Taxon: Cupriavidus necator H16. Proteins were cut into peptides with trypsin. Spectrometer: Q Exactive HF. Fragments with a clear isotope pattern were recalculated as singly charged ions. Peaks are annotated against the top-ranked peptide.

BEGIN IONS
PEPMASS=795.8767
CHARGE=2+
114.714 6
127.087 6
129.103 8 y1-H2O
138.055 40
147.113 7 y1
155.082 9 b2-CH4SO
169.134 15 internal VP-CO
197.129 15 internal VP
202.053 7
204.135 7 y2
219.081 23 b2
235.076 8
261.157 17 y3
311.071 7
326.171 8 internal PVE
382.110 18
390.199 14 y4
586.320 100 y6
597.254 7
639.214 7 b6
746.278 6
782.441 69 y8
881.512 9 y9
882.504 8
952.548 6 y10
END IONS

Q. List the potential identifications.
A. AM(ox)MSDSAVPVPVEGGK [0.98]